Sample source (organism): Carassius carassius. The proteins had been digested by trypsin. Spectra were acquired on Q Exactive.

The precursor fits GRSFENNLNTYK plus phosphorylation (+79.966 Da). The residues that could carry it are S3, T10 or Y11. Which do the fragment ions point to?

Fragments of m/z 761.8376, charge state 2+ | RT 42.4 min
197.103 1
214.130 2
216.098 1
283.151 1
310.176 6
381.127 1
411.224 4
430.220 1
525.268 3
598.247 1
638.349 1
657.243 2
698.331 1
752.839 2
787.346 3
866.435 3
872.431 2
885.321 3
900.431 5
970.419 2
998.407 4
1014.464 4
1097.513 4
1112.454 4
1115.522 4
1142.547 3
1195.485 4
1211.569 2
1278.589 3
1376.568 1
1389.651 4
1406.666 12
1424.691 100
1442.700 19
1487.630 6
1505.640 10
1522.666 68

Agreement with y(3) at 411.224, b(8) at 998.407 and b(9) at 1112.454 is found for S3 but not for T10. S3 fits y(2) at 310.176, b(8) at 998.407 and b(9) at 1112.454; the alternative, Y11, fails to. The residue carrying it is S3: GRS[+79.9663]FENNLNTYK.

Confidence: almost certain, 99%
Interpreted peaks:
- 197.103: b(2)-NH3
- 214.130: b(2)
- 283.151: b(3)-H3PO4
- 310.176: y(2)
- 381.127: b(3)
- 411.224: y(3)
- 430.220: b(4)-H3PO4
- 525.268: y(4)
- 598.247: b(10)-H2O++
- 638.349: y(5)
- 657.243: b(5)
- 752.839: p-H2O++
- 787.346: b(7)-H3PO4
- 866.435: y(7)
- 885.321: b(7)
- 900.431: b(8)-H3PO4
- 970.419: a(8)
- 998.407: b(8)
- 1014.464: b(9)-H3PO4
- 1112.454: b(9)
- 1115.522: b(10)-H3PO4
- 1142.547: y(9)
- 1195.485: b(10)-H2O
- 1211.569: y(10)-H3PO4
- 1278.589: b(11)-H3PO4
- 1376.568: b(11)
- 1522.666: p